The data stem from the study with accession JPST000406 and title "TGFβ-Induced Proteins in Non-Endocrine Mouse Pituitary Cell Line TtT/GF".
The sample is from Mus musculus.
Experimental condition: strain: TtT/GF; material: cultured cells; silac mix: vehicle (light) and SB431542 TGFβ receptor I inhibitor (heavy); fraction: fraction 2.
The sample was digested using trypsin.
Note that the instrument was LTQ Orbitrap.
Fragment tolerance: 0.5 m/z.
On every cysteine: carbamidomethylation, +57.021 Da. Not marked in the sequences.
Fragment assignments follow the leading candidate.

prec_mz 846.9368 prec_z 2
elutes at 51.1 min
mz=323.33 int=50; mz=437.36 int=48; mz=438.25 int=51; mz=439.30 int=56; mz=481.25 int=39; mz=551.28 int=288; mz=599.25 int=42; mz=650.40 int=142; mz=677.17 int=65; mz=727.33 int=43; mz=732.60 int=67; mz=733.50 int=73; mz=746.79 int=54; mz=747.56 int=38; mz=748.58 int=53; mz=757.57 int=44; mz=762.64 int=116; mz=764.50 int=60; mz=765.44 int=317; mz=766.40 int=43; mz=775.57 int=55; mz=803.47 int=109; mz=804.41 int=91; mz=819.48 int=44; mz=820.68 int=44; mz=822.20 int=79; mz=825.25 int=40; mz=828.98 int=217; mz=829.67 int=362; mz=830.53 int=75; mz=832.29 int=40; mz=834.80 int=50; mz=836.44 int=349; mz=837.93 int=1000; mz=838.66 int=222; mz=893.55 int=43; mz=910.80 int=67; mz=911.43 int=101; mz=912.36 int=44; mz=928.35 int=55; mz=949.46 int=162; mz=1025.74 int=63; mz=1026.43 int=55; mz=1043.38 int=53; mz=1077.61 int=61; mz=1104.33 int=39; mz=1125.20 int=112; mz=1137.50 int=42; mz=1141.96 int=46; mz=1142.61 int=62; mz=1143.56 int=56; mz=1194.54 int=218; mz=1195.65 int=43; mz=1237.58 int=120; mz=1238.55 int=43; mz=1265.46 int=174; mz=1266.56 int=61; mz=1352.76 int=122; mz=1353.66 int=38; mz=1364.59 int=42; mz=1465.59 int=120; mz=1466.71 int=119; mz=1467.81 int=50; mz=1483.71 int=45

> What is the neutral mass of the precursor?
The neutral mass is 1691.859 Da, from (m/z − 1.00728) × 2.

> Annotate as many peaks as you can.
437.36: y4
551.28: y5 +N
650.40: y6 +V
765.44: y7 +D
836.44: y8 +A
949.46: y9 +L
1077.61: y10 +Q
1237.58: y11 +C
1352.76: y12 +D
733.50: y13²⁺ +I
928.35: b8
1043.38: b9 +D
1142.61: b10 +V
1483.71: b13 +NNL
819.48: y8-NH3
438.25: b4-H2O
439.30: b4-NH3
599.25: b5-NH3
727.33: b6-NH3
911.43: b8-NH3
1026.43: b9-NH3
1465.59: y13 or b13-H2O
837.93: prec-H2O²⁺
838.66: prec-NH3²⁺
766.40: y7 iso1
912.36: b8-NH3 iso1
1143.56: b10 iso1

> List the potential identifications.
{"QVIDCQLADVNNLGK[Label:13C(6)]": "99%"}

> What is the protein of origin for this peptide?
Cytosol aminopeptidase (Lap3, Q9CPY7), residues 441 to 455.